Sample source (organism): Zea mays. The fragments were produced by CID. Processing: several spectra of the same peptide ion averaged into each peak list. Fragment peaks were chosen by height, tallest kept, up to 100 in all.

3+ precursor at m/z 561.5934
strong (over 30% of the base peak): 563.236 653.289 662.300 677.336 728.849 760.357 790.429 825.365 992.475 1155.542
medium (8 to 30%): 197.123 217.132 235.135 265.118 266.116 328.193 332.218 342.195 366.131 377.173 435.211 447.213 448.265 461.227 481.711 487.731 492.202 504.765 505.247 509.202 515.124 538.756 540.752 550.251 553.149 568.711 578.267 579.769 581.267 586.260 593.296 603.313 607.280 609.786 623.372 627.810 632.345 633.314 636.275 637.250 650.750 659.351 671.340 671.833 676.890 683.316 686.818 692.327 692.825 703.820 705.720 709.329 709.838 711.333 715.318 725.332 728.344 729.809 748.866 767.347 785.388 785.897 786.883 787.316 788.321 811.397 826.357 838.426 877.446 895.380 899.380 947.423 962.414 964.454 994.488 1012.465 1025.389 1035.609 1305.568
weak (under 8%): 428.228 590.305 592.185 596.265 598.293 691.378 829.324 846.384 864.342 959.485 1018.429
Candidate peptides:
  YTIN(+0.98)DIHYVADSDR - 0.99
PTMs: deamidation on N4 | Chemical formula: C73H107N19O27 | Calculated monoisotopic mass: 1681.7584 Da | Bonds covered: 9 of 13 | Stretches of unproven order: N4-I6, S12-R14
Identified fragments:
265.118 b(2)
377.173 y(3)
481.711 y(8)(2+)
492.202 y(4)
563.236 y(5)
596.265 b(10)(2+)
653.289 y(11)(2+)
662.300 y(6)
709.838 y(12)(2+)
760.357 y(13)(2+)
825.365 y(7)
826.357 y(7) M+1
962.414 y(8)
1305.568 y(11)